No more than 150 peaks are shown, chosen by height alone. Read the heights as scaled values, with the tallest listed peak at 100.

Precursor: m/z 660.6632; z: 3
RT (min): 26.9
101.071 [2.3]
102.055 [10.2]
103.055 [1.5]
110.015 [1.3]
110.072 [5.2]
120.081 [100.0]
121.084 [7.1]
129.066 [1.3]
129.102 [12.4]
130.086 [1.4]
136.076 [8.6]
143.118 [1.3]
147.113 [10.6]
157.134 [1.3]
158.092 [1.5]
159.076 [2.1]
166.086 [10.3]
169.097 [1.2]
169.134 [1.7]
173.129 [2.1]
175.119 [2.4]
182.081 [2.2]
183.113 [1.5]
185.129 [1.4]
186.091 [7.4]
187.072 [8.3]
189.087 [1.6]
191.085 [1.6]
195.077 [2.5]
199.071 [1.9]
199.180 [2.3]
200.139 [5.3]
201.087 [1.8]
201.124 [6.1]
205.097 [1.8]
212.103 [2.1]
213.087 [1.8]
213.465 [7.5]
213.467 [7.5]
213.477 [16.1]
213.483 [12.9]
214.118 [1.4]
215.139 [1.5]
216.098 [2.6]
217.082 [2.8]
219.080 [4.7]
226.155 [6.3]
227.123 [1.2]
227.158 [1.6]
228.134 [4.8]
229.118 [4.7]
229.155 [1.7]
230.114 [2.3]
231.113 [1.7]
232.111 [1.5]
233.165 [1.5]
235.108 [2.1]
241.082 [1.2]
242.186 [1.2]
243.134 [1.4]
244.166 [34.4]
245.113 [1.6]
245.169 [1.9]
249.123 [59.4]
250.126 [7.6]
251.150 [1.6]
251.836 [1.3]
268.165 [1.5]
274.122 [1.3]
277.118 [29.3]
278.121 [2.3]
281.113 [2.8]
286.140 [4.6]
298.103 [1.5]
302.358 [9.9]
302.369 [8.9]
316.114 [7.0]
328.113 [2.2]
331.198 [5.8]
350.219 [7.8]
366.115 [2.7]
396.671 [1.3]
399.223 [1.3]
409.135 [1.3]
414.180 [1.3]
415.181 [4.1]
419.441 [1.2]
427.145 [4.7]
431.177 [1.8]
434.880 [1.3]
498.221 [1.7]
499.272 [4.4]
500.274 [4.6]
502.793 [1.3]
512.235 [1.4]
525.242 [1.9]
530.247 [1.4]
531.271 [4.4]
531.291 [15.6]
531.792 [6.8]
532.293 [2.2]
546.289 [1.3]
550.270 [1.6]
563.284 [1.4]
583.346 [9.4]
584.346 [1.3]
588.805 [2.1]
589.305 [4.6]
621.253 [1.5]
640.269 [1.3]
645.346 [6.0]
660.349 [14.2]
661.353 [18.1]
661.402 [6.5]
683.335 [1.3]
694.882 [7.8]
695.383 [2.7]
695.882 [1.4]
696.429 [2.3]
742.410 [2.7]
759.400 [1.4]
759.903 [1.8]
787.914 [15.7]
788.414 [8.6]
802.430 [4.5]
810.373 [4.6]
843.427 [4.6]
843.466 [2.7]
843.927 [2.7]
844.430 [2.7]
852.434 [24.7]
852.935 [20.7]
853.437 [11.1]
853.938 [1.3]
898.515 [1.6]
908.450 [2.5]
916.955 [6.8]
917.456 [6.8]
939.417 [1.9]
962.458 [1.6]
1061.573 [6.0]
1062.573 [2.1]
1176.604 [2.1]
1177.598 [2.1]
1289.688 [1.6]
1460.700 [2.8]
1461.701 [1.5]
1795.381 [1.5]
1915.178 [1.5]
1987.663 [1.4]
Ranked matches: {"FEEGEVIDYRPVNTSPK": "99%"}
Chemical formula: C88H134N22O30; From protein: Succinate dehydrogenase flavoprotein subunit (sdhA, A0AAN5KTJ4); Residues: 561-577; Residues the ladder does not order: P11-V12, N13-T14
Labelled peaks:
147.11: y(1)+
244.17: y(2)+
331.20: y(3)+
546.29: y(5)+
742.41: y(7)+
898.52: y(8)+
1061.57: y(9)+
531.29: y(9)++
1176.60: y(10)+
588.81: y(10)++
1289.69: y(11)+
694.88: y(12)++
759.40: y(13)++
787.91: y(14)++
852.43: y(15)++
916.96: y(16)++
277.12: b(2)+
129.10: y(1)-H2O+
130.09: y(1)-NH3+
226.16: y(2)-H2O+
843.43: y(15)-H2O++
908.45: y(16)-NH3++
249.12: a(2)+
159.08: internal EG-CO
187.07: internal EG
189.09: internal TS
201.12: internal EV-CO
214.12: internal VN
216.10: internal NT
229.12: internal EV
286.14: internal GEV
298.10: internal EEG-H2O
316.11: internal EEG
399.22: internal GEVI
415.18: internal EGEV
102.06: immonium E
120.08: immonium F
136.08: immonium Y
121.08: immonium F 13C
227.16: y(2)-H2O+ 13C
245.17: y(2)+ 13C
250.13: a(2)+ 13C
278.12: b(2)+ 13C
531.79: y(9)++ 13C
532.29: y(9)++ 13C2
695.38: y(12)++ 13C
695.88: y(12)++ 13C2
759.90: y(13)++ 13C
788.41: y(14)++ 13C
843.93: y(15)-H2O++ 13C
844.43: y(15)-H2O++ 13C2
852.94: y(15)++ 13C
853.44: y(15)++ 13C2
853.94: y(15)++ 13C3
917.46: y(16)++ 13C
1062.57: y(9)+ 13C
1177.60: y(10)+ 13C

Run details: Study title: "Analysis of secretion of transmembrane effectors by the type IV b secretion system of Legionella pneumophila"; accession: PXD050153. Organism of origin: Legionella pneumophila. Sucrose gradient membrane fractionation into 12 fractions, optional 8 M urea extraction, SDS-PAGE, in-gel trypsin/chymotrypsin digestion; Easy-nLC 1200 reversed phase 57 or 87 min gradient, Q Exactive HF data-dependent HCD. Proteolysis was carried out with trypsin. The technique used to fragment the peptides was HCD.